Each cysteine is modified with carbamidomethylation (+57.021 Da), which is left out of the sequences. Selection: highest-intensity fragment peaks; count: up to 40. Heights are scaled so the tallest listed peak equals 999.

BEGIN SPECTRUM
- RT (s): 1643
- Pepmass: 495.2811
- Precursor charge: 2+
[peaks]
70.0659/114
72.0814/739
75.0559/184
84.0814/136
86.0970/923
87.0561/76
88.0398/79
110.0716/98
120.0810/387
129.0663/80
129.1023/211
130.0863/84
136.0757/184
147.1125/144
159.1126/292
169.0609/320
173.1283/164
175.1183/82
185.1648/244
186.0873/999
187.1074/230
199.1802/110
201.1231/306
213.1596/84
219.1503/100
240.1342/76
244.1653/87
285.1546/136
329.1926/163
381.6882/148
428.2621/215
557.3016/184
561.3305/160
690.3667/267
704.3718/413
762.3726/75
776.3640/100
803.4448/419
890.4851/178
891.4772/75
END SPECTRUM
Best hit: VSIEVDTVK (very high)
Modified residues: none
Chemical formula: C43H76N10O16
Mass error: +3.6 ppm
From protein: Titin (PSYICH_LOCUS13790, A0A9P0D7V0)
Organism: Psylliodes chrysocephalus
Neutral mass: 988.548 Da
Residues the ladder does not order: V5-V8
Fragment annotation:
m/z 147.11: y1+
m/z 561.33: y5+
m/z 690.37: y6+
m/z 803.44: y7+
m/z 890.49: y8+
m/z 187.11: b2+
m/z 129.10: y1-H2O+
m/z 130.09: y1-NH3+
m/z 159.11: a2+
m/z 72.08: V immonium
m/z 84.08: K-NH3 immonium
m/z 86.10: L/I immonium
m/z 88.04: D immonium
Probable second peptide in the scan: GQVFEVGPR (2+), giving y1+ 175.12, b2+ 186.09, b3+ 285.15, y3+ 329.19, y4+ 428.26, y5+ 557.30, y6+ 704.37

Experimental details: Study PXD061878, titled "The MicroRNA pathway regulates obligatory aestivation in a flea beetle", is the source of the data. The sample derives from Psylliodes chrysocephalus. Sample conditions: material: whole body, adult females (pool of 4). Protease for the digest: trypsin. Instrument = Q Exactive; fragmentation = HCD.